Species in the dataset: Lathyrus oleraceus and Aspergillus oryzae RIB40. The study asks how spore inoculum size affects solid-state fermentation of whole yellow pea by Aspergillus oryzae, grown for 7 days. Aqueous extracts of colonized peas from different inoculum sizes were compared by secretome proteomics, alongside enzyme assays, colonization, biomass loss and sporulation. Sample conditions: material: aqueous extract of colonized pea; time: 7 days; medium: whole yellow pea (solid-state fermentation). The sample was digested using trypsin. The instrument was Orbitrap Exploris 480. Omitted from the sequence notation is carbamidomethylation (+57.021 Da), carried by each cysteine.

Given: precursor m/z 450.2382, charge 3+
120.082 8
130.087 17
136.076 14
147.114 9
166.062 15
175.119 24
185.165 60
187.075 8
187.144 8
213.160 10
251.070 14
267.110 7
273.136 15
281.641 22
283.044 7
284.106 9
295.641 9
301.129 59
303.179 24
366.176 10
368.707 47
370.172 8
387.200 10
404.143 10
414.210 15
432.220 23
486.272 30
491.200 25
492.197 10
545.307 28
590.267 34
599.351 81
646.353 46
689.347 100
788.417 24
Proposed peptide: SHHEVLTLEQR
Posterior probability: 0.99
Mods: none
Bond coverage: 7 of 10
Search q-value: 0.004
Taxon: Aspergillus oryzae
Cleavage: one end was not made by the enzyme
Labelled peaks:
120.082 8 ?
130.087 17 ?
136.076 14 ?
147.114 9 ?
166.062 15 ?
175.119 24 y1
185.165 60 ?
187.075 8 ?
187.144 8 ?
213.160 10 ?
251.070 14 ?
267.110 7 ?
273.136 15 ?
281.641 22 ?
283.044 7 ?
284.106 9 ?
295.641 9 b5(2+)
301.129 59 ?
303.179 24 y2
366.176 10 int. HEV
368.707 47 ?
370.172 8 ?
387.200 10 ?
404.143 10 ?
414.210 15 y3-H2O
432.220 23 y3
486.272 30 ?
491.200 25 b4
492.197 10 ?
545.307 28 y4
590.267 34 b5
599.351 81 ?
646.353 46 y5
689.347 100 ?
788.417 24 ?